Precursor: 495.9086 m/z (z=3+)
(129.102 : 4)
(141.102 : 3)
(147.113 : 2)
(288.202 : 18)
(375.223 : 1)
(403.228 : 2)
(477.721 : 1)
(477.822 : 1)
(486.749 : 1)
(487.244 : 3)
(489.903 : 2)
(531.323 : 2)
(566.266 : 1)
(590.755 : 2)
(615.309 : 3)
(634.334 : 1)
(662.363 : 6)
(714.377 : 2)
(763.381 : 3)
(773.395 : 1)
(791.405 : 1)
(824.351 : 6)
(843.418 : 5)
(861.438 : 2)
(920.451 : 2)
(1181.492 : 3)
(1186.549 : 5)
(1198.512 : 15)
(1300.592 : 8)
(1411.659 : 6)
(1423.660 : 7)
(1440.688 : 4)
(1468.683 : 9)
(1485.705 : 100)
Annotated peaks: 288.202 y2 +LR | 403.228 y3 +D | 531.323 y4 +K | 662.363 y5 +M | 791.405 y6 +E | 920.451 y7 +E | 1186.549 y9 +HE | 1300.592 y10 +N | 566.266 b4 | 824.351 b6 +EE | 1198.512 b9 +MKD | 773.395 y6-H2O | 1181.492 b9-NH3 | 590.755 b9-H2O++ | 489.903 precursor-H2O+++ | 1485.705 precursor
ID: (cam)-KNHEEEMKDLR (confidence 70%); else K(cam)NHEEEMKDLR (confidence 5%); else KNH(cam)EEEMKDLR (confidence 5%)
The peaks do not settle the modification site.
Protein: Keratin, type I cytoskeletal 10 (KRT10, P13645)
Neutral mass: 1484.704 Da

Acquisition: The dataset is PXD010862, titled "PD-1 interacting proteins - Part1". Sample source (organism): Mus musculus. Recorded for this sample: material: CD4+ effector T cells; extract: Strep-Tactin affinity purification of PD-1 complexes. Proteolytic enzyme: trypsin. Instrument: Orbitrap Fusion Lumos. Fragment peaks have been charge-reduced to 1+ wherever their charge could be determined.